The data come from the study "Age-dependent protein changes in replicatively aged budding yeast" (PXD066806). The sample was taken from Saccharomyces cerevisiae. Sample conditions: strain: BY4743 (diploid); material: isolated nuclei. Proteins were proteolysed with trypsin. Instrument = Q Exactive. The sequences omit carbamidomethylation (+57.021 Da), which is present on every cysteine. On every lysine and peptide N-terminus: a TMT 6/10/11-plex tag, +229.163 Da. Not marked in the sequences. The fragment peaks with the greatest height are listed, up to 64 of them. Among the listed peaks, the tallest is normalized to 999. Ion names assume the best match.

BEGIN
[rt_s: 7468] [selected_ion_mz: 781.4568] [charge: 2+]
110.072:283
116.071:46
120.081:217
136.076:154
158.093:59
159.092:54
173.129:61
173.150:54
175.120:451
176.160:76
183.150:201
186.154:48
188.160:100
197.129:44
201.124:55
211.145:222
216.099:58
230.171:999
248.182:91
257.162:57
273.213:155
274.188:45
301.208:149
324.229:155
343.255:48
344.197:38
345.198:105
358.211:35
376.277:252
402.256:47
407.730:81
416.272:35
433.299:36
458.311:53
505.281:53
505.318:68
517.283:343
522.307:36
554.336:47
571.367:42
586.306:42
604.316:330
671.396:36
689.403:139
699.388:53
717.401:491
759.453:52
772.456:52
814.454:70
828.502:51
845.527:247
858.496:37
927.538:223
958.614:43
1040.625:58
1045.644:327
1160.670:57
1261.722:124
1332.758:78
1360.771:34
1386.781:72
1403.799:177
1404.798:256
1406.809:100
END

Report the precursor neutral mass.
Result 1560.899 Da; calc: (m/z − 1.00728) × 2.

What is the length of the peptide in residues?
Length: 12 residues.

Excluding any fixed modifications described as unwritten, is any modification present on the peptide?
No, there is none to report.

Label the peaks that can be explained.
  230.171 whole tag
  717.401 b5
  175.120 y1
  517.283 b3
  604.316 b4
  1045.644 y9
  845.527 y7
  927.538 b7
  211.145 internal IP
  120.081 F immonium
  183.150 internal IP-CO
  324.229 internal IPI
  273.213 a1
  301.208 b1
  689.403 a5
  1261.722 y11
  814.454 b6
  173.129 internal SI-CO
  158.093 y1-NH3
  1040.625 b8
  257.162 y2-NH3
  1160.670 y10
  201.124 internal SI
  699.388 b5-H2O
  505.281 y4-NH3
  772.456 parent-H2O++
  828.502 y7-NH3
  402.256 b2
  274.188 y2
  958.614 y8
  586.306 b4-H2O
  522.307 y4
  358.211 y3-NH3

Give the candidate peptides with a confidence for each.
- ATDSIPIIFTVR 0.99

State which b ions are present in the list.
b1, b2, b3, b4, b5, b6, b7 and b8.